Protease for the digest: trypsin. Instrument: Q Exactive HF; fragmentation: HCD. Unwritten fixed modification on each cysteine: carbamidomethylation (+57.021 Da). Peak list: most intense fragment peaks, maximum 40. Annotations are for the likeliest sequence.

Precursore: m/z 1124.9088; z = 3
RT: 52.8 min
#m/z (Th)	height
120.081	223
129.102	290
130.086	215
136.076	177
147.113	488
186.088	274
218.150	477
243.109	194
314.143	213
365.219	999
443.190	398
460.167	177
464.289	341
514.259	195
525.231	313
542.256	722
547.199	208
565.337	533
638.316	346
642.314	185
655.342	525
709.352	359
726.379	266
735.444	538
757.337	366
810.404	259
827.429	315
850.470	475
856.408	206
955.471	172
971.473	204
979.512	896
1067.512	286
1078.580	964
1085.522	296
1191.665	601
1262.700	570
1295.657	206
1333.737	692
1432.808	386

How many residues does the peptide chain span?
34 residues in total.

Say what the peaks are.
365.22 y3 | 1078.58 y10 | 979.51 y9 | 542.26 b6 | 1333.74 y13 | 1191.67 y11 | 1262.70 y12 | 735.44 y7 | 565.34 y5 | 655.34 b7 | 147.11 y1 | 218.15 y2 | 850.47 y8 | 443.19 b5 | 1432.81 y14 | 709.35 b8-NH3 | 638.32 b7-NH3 | 464.29 y4 | 827.43 b9 | 525.23 b6-NH3 | 1085.52 b12 | 129.10 y1-H2O | 1067.51 b12-H2O | 186.09 b2 | 726.38 b8 | 810.40 b9-NH3 | 120.08 imm(F) | 130.09 y1-NH3 | 314.14 b4 | 1295.66 b14 | 971.47 b11 | 514.26 a6 | 243.11 b3 | 642.31 int PLSTQD | 460.17 int TQDD

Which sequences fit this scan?
NAGAEVIATGSNPLSTQDDVVAALVEDGITVFAK
Confidence: 99%
Next best: none close

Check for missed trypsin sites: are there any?
None were missed.

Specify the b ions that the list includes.
b2, b3, b4, b5, b6, b7, b8, b9, b11, b12 and b14.